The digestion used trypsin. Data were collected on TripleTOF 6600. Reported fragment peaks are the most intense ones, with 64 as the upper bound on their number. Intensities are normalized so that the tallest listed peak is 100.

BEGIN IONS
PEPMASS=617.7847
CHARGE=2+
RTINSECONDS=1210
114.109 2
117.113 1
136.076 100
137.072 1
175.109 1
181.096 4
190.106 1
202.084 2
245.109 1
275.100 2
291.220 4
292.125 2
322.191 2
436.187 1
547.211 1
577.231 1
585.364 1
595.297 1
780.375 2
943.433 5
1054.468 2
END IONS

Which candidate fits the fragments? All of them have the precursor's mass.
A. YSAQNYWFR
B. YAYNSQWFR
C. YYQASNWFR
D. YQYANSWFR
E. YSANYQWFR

D

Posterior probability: 0.99
Assignments:
| m/z | ion |
|---|---|
| 136.08 | immonium Y |
| 202.08 | NS internal |
| 275.10 | b2-NH3 |
| 292.13 | b2 |
| 322.19 | y2 |
| 436.19 | YANS internal |
| 595.30 | y4 |
| 780.38 | y6 |
| 943.43 | y7 |
| 1054.47 | y8-NH3 |